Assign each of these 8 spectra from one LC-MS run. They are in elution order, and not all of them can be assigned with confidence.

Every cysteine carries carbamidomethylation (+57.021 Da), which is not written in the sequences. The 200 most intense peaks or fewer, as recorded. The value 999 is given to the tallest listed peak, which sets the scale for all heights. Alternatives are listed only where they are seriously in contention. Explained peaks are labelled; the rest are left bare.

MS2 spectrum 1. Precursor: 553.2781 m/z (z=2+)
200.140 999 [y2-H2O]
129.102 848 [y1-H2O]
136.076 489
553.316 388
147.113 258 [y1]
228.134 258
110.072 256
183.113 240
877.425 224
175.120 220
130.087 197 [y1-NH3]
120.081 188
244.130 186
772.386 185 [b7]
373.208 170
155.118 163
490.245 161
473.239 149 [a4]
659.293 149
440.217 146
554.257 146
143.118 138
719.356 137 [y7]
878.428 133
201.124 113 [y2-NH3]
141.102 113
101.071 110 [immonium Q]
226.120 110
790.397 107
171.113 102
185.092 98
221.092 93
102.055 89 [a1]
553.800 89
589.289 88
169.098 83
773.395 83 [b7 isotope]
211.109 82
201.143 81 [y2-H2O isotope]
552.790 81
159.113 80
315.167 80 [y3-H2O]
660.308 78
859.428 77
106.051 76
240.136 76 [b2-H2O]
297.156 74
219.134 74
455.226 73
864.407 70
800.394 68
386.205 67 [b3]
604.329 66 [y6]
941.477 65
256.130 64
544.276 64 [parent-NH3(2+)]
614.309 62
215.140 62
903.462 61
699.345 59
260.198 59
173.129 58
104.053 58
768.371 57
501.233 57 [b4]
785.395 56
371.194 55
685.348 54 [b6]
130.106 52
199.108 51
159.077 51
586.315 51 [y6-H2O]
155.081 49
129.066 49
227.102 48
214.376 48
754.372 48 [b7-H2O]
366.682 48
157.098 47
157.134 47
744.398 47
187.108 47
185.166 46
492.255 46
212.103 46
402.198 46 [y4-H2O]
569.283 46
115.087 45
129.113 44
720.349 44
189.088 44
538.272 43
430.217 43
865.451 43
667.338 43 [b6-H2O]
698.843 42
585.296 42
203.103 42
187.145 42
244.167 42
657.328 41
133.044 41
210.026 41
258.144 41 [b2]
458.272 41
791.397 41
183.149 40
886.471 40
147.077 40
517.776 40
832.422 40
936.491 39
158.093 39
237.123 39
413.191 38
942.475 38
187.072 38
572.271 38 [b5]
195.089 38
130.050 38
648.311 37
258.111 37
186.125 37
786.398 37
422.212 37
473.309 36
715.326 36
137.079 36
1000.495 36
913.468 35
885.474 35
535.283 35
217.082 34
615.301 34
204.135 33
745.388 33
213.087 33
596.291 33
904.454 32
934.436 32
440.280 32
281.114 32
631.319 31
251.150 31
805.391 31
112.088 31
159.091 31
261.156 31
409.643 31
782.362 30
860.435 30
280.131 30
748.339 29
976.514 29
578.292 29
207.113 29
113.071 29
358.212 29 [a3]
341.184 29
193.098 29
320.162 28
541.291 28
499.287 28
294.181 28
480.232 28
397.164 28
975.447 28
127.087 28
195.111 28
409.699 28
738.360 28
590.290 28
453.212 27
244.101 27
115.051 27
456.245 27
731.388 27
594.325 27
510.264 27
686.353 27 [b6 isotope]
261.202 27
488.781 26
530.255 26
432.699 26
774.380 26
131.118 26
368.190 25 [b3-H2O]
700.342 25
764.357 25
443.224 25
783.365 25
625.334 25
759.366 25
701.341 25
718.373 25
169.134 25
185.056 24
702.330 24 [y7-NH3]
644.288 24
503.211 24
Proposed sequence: EKQDALSDAK picked at isotope +1
Confidence: 0.99
Not ruled out: none found
PTMs: none; Observed mass: 1104.542 Da (M+1 peak)

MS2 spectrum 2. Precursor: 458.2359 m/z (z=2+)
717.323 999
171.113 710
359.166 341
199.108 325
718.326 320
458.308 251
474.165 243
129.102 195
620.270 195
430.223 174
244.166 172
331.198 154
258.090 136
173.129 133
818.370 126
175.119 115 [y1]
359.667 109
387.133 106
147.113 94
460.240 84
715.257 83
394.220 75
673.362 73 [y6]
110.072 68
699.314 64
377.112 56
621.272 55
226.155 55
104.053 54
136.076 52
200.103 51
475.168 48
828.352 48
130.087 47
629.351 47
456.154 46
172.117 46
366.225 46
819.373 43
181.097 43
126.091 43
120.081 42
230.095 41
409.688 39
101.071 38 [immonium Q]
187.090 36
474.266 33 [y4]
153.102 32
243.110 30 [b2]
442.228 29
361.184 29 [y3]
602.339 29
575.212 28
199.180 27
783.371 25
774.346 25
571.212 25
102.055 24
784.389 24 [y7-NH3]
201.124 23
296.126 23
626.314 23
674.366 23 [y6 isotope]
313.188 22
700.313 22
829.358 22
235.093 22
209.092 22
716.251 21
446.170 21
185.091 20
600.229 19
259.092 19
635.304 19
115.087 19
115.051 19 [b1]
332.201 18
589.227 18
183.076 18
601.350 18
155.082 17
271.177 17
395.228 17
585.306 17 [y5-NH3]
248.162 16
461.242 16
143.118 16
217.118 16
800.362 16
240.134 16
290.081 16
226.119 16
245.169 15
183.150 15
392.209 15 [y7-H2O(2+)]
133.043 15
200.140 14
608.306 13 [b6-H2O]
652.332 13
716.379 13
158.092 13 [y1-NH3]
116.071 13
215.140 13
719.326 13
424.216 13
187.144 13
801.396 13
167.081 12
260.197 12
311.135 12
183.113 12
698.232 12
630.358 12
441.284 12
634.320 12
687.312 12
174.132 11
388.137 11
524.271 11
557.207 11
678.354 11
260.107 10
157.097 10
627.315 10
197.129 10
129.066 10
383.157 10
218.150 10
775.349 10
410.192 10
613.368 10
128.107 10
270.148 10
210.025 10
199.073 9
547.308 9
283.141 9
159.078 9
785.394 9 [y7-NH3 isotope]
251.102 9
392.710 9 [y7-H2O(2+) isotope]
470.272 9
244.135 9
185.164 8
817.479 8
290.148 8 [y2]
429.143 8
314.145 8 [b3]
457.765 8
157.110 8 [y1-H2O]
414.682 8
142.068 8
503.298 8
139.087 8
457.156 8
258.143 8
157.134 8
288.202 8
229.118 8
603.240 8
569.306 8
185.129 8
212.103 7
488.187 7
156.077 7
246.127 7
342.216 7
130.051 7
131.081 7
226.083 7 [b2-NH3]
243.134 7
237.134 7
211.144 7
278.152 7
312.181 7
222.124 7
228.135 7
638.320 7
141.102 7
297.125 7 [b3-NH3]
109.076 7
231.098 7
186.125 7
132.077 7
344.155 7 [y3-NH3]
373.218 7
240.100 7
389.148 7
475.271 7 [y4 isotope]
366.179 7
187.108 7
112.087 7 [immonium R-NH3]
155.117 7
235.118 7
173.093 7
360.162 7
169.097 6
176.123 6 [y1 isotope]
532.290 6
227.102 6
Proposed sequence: [+43.0058]-AQAQIADR
Confidence: 0.40
Not ruled out: none found
Observed mass: 914.457 Da

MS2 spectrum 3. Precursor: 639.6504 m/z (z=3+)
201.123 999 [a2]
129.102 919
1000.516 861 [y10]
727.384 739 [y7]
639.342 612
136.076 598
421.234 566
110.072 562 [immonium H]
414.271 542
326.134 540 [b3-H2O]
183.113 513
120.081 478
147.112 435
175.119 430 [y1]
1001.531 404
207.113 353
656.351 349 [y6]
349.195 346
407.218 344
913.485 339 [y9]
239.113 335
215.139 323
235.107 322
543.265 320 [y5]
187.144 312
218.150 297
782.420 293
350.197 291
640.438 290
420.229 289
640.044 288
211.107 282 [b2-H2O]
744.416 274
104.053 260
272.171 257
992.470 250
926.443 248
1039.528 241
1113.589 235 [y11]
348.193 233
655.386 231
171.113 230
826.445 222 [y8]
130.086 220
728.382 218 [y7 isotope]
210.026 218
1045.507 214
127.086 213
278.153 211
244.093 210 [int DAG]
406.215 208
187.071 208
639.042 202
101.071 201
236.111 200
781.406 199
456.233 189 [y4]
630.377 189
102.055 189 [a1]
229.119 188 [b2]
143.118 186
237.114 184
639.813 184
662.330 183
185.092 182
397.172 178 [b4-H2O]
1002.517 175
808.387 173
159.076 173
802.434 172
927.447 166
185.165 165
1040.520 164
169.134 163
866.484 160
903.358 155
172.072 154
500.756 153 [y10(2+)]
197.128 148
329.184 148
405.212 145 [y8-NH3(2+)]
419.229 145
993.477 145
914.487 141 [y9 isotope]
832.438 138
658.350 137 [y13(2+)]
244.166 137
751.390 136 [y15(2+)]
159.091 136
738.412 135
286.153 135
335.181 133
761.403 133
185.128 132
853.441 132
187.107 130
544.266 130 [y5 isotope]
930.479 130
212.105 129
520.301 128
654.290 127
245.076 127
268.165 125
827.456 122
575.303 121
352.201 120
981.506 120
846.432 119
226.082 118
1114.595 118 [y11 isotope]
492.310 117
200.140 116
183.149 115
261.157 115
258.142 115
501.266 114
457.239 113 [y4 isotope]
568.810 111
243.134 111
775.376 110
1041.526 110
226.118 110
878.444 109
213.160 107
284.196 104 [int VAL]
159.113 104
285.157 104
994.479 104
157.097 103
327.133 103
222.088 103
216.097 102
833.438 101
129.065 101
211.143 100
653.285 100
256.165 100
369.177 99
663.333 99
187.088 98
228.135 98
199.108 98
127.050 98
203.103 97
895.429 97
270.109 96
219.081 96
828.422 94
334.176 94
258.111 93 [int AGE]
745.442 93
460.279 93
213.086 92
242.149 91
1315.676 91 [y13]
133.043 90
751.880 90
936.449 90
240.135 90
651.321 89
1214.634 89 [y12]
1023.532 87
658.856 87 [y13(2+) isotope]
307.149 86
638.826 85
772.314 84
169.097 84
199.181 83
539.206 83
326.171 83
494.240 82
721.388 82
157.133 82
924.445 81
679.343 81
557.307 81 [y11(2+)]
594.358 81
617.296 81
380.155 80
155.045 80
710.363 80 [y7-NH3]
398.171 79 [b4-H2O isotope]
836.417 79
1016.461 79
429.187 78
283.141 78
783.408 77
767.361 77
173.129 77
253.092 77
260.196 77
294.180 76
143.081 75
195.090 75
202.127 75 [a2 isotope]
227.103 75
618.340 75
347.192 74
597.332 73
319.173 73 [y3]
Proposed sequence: EVDAGETTLSSVALSHSGR picked at isotope +1
Confidence: 0.99
Not ruled out: none found
PTMs: none; Observed mass: 1915.929 Da (M+1 peak)

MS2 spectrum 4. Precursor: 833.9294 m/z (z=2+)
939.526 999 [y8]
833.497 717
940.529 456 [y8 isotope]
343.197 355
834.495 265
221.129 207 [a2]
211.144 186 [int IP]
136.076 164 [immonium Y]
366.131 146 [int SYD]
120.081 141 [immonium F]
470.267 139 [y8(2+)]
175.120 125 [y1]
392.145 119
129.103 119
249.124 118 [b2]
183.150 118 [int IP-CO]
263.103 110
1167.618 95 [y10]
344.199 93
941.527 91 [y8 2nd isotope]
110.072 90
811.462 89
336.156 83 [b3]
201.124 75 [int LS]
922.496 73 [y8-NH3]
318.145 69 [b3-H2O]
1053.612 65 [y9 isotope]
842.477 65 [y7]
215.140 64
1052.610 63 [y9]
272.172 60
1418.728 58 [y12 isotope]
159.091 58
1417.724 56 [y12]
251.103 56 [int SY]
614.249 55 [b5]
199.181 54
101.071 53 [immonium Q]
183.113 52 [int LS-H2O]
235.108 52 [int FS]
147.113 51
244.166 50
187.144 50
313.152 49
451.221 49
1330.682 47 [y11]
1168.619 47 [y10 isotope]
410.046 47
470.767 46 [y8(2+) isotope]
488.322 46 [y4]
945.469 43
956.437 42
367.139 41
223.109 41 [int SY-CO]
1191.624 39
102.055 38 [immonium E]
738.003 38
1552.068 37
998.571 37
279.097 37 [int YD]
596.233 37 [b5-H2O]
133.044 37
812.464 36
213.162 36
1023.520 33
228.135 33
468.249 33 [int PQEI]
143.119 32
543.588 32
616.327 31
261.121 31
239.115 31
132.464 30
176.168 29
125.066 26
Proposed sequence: TFSYDIPPQEILSR picked at isotope +1
Confidence: 0.99
Not ruled out: none found
PTMs: none; Observed mass: 1665.844 Da (M+1 peak)

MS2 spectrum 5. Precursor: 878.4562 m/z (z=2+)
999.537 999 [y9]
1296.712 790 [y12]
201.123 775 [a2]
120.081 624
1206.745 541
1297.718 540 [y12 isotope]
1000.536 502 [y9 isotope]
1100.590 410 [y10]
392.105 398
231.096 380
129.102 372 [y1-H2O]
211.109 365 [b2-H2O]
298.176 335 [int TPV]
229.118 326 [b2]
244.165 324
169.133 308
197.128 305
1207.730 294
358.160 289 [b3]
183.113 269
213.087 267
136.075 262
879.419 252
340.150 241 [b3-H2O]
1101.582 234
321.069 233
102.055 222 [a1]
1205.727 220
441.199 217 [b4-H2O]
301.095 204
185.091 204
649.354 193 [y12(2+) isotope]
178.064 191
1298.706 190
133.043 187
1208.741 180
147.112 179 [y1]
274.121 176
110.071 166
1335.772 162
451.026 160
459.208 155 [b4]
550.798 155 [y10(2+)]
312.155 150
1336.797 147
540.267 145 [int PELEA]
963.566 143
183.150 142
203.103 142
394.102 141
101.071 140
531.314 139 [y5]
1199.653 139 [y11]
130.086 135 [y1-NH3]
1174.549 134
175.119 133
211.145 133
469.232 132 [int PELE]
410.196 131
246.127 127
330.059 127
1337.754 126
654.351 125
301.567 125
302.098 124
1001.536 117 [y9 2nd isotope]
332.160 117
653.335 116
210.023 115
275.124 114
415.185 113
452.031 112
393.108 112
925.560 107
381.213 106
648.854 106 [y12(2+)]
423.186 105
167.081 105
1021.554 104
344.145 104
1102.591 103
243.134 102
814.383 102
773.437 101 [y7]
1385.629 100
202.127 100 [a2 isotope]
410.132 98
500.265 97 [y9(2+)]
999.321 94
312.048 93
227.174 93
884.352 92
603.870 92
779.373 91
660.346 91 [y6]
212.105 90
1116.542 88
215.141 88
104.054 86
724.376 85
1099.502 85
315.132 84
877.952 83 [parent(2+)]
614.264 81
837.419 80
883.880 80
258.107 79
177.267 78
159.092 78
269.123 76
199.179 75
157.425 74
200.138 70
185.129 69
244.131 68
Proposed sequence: EVETPVTPELEALAEK picked at isotope +1
Confidence: 0.99
Not ruled out: none found
PTMs: none; Observed mass: 1754.898 Da (M+1 peak)

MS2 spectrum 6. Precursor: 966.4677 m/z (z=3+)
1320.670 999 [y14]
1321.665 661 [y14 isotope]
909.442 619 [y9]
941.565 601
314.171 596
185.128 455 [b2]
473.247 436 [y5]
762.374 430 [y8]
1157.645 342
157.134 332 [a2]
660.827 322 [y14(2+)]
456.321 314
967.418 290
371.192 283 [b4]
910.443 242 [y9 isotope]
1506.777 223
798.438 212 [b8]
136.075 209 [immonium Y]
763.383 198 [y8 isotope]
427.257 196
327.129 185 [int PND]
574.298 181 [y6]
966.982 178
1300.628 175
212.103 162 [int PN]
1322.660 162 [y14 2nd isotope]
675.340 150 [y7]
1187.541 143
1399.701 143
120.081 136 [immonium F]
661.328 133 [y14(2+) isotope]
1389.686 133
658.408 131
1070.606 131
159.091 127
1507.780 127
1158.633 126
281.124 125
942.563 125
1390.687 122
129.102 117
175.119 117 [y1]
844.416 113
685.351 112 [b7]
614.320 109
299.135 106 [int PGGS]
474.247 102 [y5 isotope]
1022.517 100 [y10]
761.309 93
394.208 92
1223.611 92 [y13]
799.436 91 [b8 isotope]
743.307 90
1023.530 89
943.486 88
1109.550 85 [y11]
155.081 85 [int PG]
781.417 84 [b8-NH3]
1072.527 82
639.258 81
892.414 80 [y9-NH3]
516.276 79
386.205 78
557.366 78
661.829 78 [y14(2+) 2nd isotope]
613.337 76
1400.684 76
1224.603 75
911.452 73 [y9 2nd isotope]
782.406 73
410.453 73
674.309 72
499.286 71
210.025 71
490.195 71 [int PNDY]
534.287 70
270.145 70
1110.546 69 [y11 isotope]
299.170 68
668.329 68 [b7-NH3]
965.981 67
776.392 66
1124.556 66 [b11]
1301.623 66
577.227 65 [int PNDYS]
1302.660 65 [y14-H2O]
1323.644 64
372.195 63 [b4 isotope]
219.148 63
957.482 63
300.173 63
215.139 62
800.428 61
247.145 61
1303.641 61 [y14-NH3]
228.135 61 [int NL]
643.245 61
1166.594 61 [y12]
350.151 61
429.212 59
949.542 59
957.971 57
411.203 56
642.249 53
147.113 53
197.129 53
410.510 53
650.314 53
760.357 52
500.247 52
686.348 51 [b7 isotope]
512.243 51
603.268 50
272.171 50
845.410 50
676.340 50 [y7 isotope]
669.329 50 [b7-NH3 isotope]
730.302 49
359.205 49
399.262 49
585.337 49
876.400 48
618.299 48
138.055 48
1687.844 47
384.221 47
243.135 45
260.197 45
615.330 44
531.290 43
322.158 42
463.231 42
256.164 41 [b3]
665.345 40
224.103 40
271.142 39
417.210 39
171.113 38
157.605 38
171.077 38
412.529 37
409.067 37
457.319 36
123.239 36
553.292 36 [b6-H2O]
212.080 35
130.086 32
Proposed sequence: AIADISNLPNDYSTTPGGSIFSTTPGGSR picked at isotope +1
Confidence: 0.95
Not ruled out: none found
PTMs: none; Observed mass: 2896.381 Da (M+1 peak)

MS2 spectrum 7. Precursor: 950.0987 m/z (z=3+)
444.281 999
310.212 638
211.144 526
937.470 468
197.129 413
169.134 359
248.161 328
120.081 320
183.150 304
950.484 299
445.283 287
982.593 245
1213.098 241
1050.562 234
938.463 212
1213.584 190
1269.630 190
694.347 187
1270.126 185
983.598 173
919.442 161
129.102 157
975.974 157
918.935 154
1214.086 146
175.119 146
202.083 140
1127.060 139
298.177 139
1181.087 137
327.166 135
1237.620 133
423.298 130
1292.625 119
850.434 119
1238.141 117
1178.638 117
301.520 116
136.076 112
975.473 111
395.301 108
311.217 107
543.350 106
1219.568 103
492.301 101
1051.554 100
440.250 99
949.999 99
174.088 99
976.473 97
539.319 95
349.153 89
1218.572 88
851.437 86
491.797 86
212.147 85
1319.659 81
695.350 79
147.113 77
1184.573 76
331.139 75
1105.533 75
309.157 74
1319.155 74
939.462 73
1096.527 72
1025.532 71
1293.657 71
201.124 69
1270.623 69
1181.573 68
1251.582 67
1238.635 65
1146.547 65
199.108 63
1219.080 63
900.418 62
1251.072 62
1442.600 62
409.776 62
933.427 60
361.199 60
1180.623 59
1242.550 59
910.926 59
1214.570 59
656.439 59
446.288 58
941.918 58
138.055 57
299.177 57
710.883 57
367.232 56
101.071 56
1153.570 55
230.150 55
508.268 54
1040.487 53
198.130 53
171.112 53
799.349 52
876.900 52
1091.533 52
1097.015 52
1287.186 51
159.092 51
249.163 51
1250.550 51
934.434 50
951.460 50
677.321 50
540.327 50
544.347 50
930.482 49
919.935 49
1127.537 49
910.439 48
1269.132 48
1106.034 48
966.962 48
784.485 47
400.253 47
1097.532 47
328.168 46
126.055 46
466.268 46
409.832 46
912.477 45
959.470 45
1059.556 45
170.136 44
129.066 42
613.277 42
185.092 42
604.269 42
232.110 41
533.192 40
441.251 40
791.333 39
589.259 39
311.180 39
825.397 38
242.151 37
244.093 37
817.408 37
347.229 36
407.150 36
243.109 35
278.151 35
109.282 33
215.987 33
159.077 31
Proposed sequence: unassigned
Observed mass: 2847.274 Da

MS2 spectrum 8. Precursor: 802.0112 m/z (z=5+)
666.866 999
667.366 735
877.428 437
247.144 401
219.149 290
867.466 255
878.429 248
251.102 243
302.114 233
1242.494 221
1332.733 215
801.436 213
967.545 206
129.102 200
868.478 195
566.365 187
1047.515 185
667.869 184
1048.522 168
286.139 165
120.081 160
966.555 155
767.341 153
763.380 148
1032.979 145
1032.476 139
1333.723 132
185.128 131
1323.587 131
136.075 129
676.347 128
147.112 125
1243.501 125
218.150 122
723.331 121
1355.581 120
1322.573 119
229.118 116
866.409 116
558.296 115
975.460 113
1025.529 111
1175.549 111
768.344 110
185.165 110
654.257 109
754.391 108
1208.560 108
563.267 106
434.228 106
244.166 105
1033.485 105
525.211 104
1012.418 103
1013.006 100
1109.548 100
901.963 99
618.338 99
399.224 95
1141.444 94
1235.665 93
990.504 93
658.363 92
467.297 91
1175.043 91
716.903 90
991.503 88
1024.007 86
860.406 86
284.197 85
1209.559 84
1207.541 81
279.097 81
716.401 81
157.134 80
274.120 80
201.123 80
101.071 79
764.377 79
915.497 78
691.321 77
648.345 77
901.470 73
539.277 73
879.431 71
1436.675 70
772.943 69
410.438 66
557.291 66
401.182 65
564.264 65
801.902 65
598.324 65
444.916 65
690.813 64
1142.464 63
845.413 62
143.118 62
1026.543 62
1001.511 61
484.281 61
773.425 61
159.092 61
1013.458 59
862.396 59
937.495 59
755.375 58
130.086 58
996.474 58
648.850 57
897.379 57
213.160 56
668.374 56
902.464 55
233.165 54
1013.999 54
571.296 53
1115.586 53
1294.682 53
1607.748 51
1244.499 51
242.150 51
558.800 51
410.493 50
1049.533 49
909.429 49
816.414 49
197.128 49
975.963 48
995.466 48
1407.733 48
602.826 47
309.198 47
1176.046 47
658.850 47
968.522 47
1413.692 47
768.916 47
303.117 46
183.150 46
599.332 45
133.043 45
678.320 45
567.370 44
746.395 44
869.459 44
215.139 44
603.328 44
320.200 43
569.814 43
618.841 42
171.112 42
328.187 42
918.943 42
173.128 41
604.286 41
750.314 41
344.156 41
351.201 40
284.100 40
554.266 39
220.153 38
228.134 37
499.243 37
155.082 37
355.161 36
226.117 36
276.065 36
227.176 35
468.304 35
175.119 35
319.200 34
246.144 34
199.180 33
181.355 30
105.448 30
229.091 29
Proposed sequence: no reliable match
Observed mass: 4005.020 Da

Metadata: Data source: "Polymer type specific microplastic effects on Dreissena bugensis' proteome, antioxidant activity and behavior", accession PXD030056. The sample was obtained from Dreissena rostriformis bugensis. Sample details: material: digestive gland. Digestion of the proteins employed trypsin. Mass spectrometer: Q Exactive HF-X.